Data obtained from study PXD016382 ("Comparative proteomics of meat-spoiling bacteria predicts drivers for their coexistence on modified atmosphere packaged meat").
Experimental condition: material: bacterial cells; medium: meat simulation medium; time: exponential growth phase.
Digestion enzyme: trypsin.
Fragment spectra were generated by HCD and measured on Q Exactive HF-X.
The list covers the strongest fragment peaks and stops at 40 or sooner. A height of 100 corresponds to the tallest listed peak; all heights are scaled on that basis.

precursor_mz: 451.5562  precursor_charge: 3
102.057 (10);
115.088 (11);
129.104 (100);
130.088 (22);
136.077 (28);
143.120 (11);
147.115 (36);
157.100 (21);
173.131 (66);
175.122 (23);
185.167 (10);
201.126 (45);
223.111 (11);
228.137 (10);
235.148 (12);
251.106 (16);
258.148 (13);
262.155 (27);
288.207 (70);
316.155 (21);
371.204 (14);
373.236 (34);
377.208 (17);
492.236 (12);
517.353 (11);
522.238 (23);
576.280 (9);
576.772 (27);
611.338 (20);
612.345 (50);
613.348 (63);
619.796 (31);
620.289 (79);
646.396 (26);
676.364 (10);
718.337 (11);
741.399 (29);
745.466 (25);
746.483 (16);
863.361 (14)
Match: LSYRDPEN[+0.9840]TEK
Reliability: firm, 99%
PTMs: deamidation on N8
Theoretical neutral mass: 1351.6256 Da
Error: +15.6 ppm
Share of listed intensity explained: 45%
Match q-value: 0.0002
Protein: Threonine--tRNA ligase (thrS, A0A2X0S0J4)
Order not shown by the fragments: Y3-D5, P6-E7, T9-E10
Assigned peaks:
102.057 (10) "imm(E)";
115.088 (11) "?";
129.104 (100) "y1-H2O";
130.088 (22) "y1-NH3";
136.077 (28) "imm(Y)";
143.120 (11) "?";
147.115 (36) "y1";
157.100 (21) "?";
173.131 (66) "a2";
175.122 (23) "?";
185.167 (10) "?";
201.126 (45) "b2";
223.111 (11) "?";
228.137 (10) "?";
235.148 (12) "?";
251.106 (16) "?";
258.148 (13) "y2-H2O";
262.155 (27) "?";
288.207 (70) "?";
316.155 (21) "?";
371.204 (14) "?";
373.236 (34) "?";
377.208 (17) "y3";
492.236 (12) "y4";
517.353 (11) "?";
522.238 (23) "internal SYRD";
576.280 (9) "?";
576.772 (27) "y9²⁺";
611.338 (20) "?";
612.345 (50) "?";
613.348 (63) "?";
619.796 (31) "?";
620.289 (79) "y10²⁺";
646.396 (26) "?";
676.364 (10) "?";
718.337 (11) "y6";
741.399 (29) "?";
745.466 (25) "?";
746.483 (16) "?";
863.361 (14) "?"